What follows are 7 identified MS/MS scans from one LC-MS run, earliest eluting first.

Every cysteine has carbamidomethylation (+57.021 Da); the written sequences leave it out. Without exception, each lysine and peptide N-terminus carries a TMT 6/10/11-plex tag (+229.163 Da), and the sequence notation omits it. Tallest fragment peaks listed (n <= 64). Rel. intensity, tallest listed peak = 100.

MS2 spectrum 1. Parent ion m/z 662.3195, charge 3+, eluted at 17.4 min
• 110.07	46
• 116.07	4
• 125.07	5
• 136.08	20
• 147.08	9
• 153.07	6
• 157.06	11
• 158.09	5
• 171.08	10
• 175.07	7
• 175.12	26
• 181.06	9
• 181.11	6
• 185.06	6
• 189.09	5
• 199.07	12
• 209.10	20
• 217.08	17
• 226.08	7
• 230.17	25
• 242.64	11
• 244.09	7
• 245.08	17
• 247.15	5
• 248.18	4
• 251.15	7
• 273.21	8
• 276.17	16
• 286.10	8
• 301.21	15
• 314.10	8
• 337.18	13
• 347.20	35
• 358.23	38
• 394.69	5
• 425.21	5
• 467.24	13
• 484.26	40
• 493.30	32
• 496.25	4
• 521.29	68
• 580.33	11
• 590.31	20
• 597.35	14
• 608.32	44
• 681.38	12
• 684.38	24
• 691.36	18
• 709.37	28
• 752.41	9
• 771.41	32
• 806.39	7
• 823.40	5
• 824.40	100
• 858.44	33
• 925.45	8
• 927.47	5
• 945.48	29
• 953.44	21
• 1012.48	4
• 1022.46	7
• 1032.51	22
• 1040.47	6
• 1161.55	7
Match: AGYSTDESSSSSLHATR (prob. 99%)
Labelled peaks: 824.40 (b6); 521.29 (b3); 110.07 (Imm-H); 608.32 (b4); 484.26 (y4); 358.23 (b2); 347.20 (y3); 858.44 (y8); 771.41 (y7); 493.30 (a3); 945.48 (y9); 709.37 (b5); 175.12 (y1); 230.17 (tag ion); 684.38 (y6); 1032.51 (y10); 953.44 (b7); 209.10 (internal-HA); 590.31 (b4-H2O); 136.08 (Imm-Y); 691.36 (b5-H2O); 245.08 (internal-DE); 217.08 (internal-TD); 276.17 (y2); 301.21 (b1); 597.35 (y5); 467.24 (y4-NH3); 681.38 (a5); 199.07 (internal-TD-H2O); 157.06 (internal-SS-H2O); 242.64 (y4^2); 580.33 (a4); 171.08 (internal-ST-H2O); 147.08 (internal-SS-CO); 273.21 (a1); 925.45 (a7); 1161.55 (y11); 806.39 (b6-H2O); 175.07 (internal-SS); 251.15 (internal-LH); 1022.46 (b8-H2O); 1040.47 (b8); 181.11 (internal-HA-CO); 927.47 (y9-H2O); 158.09 (y1-NH3); 425.21 (internal-SSLH); 189.09 (internal-ST); 1012.48 (a8)

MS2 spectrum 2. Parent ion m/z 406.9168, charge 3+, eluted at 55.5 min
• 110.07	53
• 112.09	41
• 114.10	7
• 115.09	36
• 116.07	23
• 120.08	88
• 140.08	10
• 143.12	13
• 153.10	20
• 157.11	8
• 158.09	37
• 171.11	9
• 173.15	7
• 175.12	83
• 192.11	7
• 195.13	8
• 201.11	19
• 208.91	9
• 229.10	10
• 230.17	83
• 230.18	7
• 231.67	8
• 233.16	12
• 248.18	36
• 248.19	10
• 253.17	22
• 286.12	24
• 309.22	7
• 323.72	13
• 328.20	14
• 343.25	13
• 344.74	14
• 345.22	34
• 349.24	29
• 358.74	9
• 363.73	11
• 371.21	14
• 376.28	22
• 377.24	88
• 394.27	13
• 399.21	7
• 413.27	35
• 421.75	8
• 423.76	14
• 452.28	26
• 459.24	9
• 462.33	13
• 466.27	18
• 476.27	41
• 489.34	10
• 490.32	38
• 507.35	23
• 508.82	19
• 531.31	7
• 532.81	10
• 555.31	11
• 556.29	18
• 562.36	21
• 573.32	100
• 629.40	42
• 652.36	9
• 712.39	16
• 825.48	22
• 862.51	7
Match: FIRPMGLR (prob. 99%)
Labelled peaks: 573.32 (y5); 120.08 (Imm-F); 377.24 (b1); 230.17 (tag ion); 175.12 (y1); 629.40 (b3-NH3); 112.09 (Imm-R-NH3); 476.27 (y4); 490.32 (b2); 158.09 (y1-NH3); 345.22 (y3); 349.24 (a1); 286.12 (internal-PMG); 825.48 (y7-NH3); 201.11 (internal-PM-CO); 556.29 (y5-NH3); 466.27 (b6^2); 712.39 (y6-NH3); 328.20 (y3-NH3); 143.12 (internal-GL-CO); 462.33 (a2); 323.72 (b3^2); 363.73 (b4-NH3^2); 229.10 (internal-PM); 171.11 (internal-GL); 459.24 (y4-NH3); 157.11 (y1-H2O); 421.75 (y7^2); 399.21 (internal-PMGL)

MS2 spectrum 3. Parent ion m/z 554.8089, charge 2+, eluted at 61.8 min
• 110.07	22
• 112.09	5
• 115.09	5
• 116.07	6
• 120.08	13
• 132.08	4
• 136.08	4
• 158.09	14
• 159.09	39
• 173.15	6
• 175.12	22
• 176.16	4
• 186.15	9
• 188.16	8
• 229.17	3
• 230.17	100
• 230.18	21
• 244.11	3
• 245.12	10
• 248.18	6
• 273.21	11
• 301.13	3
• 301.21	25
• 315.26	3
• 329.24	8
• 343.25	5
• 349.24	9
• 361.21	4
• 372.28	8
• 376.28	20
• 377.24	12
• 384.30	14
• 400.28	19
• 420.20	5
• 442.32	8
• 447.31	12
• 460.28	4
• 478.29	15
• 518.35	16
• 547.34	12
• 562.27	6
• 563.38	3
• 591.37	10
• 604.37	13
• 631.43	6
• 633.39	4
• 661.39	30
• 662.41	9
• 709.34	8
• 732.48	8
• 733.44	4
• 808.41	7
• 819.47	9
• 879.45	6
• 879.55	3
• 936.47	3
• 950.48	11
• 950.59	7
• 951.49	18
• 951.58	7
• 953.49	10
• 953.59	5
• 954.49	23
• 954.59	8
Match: AVFGGWSR (prob. 99%)
Labelled peaks: 230.17 (tag ion); 159.09 (Imm-W); 661.39 (b5); 301.21 (b1); 175.12 (y1); 400.28 (b2); 158.09 (y1-NH3); 120.08 (Imm-F); 604.37 (b4); 547.34 (b3); 273.21 (a1); 245.12 (y2-NH3); 709.34 (y6); 372.28 (a2); 808.41 (y7); 562.27 (y5); 112.09 (Imm-R-NH3); 633.39 (a5); 301.13 (internal-GGW)

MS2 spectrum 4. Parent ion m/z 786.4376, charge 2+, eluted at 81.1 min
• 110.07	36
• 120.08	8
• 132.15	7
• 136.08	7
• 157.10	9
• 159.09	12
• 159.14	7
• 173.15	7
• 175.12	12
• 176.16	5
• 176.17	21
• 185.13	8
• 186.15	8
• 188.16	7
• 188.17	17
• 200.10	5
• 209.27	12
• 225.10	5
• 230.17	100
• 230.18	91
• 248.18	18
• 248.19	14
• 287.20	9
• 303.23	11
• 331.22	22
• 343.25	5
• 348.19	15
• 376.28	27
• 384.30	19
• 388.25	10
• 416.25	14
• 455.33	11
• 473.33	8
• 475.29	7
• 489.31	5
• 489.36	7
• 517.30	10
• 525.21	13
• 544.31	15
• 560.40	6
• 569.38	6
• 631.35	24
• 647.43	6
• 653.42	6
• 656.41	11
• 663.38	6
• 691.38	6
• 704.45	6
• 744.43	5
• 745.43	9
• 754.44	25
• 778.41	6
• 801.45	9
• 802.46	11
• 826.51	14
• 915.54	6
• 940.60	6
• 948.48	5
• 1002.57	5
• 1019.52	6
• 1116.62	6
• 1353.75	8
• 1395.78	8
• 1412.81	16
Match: WQFSM(ox)SAIK (prob. 90%)
Labelled peaks: 230.17 (tag ion); 376.28 (y1); 754.44 (parent-CH4SO^2); 544.31 (b2); 416.25 (b1); 159.09 (Imm-W); 388.25 (a1); 120.08 (Imm-F); 489.36 (y2); 663.38 (a3); 778.41 (b4); 647.43 (y4); 1019.52 (b7-CH4SO); 560.40 (y3); 691.38 (b3); 948.48 (b6-CH4SO)

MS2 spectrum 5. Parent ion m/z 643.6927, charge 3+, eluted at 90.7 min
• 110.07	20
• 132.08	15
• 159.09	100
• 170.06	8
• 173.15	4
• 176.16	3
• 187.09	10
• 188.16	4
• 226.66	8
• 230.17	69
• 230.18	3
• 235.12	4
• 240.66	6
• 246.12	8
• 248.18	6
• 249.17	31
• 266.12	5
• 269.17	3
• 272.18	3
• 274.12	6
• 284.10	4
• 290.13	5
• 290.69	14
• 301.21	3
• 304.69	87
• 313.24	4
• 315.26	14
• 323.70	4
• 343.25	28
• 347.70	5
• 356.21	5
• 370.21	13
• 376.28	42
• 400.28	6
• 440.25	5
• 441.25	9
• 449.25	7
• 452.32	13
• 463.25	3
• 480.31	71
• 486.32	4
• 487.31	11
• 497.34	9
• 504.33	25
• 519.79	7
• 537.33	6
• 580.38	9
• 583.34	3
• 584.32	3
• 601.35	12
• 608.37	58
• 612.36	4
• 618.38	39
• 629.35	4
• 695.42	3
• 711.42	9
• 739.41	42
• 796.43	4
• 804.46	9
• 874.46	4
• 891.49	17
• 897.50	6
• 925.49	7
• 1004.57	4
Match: LHQMWLSWNQK (prob. 99%)
Labelled peaks: 159.09 (Imm-W); 304.69 (b3^2); 480.31 (b2); 230.17 (tag ion); 608.37 (b3); 376.28 (y1); 739.41 (b4); 618.38 (y3); 343.25 (b1); 504.33 (y2); 110.07 (Imm-H); 891.49 (y5); 315.26 (a1); 370.21 (b4^2); 452.32 (a2); 601.35 (y3-NH3); 487.31 (y2-NH3); 804.46 (y4); 711.42 (a4); 580.38 (a3); 246.12 (internal-SW-CO); 925.49 (b5); 519.79 (b6^2); 897.50 (a5); 240.66 (b2^2); 274.12 (internal-SW); 266.12 (internal-HQ); 874.46 (y5-NH3); 486.32 (y2-H2O); 1004.57 (y6); 463.25 (b5^2)

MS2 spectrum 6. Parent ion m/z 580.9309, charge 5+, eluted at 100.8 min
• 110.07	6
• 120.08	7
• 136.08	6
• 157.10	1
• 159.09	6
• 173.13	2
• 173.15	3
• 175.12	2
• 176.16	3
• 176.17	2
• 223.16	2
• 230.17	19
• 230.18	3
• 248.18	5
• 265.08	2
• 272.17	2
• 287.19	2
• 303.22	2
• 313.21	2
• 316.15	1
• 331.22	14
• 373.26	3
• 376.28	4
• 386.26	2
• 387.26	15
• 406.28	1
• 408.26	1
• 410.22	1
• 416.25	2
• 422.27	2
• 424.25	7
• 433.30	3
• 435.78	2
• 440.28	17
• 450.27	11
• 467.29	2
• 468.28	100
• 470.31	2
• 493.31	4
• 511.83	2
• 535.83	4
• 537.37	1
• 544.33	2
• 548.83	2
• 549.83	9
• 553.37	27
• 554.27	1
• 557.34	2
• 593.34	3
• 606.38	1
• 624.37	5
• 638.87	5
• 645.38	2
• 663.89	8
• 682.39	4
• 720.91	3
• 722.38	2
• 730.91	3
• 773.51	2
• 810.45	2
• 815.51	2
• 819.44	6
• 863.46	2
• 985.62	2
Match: WKPPMIDNPSYQGIWKPR (prob. 99%)
Labelled peaks: 230.17 (tag ion); 387.26 (b2^2); 549.83 (b5^2); 663.89 (b7^2); 136.08 (Imm-Y); 159.09 (Imm-W); 638.87 (y8^2); 682.39 (y9^2); 493.31 (y6^2); 730.91 (y10^2); 720.91 (b8^2); 175.12 (y1); 985.62 (y6); 435.78 (b3^2); 557.34 (y7^2); 815.51 (y4); 272.17 (y2); 773.51 (b2); 416.25 (b1); 548.83 (y7-NH3^2); 554.27 (internal-PPMID); 408.26 (y4^2); 606.38 (b6^2)

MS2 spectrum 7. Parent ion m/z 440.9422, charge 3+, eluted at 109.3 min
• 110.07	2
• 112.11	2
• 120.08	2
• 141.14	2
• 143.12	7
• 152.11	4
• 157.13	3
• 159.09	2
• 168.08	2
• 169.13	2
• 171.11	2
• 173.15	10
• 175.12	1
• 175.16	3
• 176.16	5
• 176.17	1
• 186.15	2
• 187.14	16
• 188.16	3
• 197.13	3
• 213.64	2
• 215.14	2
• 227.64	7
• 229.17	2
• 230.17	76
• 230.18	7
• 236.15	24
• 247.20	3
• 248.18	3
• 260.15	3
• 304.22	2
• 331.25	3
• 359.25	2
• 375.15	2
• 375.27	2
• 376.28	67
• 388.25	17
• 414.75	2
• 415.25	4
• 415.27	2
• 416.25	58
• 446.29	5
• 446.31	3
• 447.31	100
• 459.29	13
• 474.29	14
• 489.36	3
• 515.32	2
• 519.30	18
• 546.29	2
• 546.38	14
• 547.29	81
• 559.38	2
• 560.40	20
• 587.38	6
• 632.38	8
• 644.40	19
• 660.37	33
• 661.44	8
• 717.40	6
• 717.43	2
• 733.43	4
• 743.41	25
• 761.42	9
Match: WMLTLAK (prob. 99%)
Labelled peaks: 447.31 (y2); 547.29 (b2); 230.17 (tag ion); 376.28 (y1); 416.25 (b1); 660.37 (b3); 743.41 (b4-H2O); 560.40 (y3); 519.30 (a2); 388.25 (a1); 187.14 (internal-LT-CO); 761.42 (b4); 661.44 (y4); 632.38 (a3); 733.43 (a4); 197.13 (internal-LT-H2O); 359.25 (y1-NH3); 159.09 (Imm-W); 215.14 (internal-LT)

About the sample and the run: Organism: Homo sapiens. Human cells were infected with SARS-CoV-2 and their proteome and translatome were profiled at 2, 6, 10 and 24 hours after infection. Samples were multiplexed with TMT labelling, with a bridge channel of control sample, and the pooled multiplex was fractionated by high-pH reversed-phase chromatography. Sample details: run type: fraction series; material: cells; fraction: 8. The digest was prepared with trypsin. Mass spectrometer: Q Exactive HF. Fragmentation method: HCD.